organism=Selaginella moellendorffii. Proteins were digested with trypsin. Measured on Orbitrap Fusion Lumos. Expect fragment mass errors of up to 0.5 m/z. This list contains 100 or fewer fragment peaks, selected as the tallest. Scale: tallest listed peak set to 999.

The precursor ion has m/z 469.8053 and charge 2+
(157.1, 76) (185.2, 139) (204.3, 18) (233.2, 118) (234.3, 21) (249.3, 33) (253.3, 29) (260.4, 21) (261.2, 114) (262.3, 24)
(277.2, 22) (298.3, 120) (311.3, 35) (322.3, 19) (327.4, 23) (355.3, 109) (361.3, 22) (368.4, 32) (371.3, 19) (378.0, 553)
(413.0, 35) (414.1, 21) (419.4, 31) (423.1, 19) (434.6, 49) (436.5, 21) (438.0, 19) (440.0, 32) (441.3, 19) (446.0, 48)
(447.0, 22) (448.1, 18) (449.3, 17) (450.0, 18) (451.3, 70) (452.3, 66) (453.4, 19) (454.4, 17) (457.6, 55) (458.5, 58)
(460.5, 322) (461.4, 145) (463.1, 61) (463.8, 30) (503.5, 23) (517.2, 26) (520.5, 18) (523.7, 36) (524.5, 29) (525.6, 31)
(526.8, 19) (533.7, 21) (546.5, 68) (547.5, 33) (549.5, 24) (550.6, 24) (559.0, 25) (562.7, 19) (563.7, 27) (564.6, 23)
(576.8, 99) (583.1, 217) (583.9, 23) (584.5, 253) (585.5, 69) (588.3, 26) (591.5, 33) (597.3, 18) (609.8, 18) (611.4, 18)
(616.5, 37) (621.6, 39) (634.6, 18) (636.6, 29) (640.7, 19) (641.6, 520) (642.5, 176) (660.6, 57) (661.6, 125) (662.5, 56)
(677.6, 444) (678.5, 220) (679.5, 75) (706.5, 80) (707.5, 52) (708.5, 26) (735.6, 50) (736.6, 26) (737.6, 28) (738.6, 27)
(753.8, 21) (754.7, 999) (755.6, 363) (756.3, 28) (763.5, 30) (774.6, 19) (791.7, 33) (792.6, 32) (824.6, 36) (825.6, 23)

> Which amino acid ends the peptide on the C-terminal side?
Lysine (K)

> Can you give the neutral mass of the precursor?
The neutral mass is 937.596 Da, from (m/z − 1.00728) × 2.

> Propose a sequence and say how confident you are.
AIIGPALVGK (near certain, 99%)

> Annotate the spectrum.
584.5 -> y6 | 641.6 -> y7 | 754.7 -> y8 | 378.0 -> y8^2+ | 185.2 -> b2 | 298.3 -> b3 | 355.3 -> b4 | 636.6 -> b7 | 460.5 -> precursor-18^2+ | 585.5 -> y6 isotope | 642.5 -> y7 isotope | 755.6 -> y8 isotope

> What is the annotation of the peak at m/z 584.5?
The ion y6 gives the peak at m/z 584.5; it corresponds to the last 6 residues (PALVGK), charge 1+.

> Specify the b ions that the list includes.
b2, b3, b4 and b7.

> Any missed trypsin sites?
Missed sites: 0.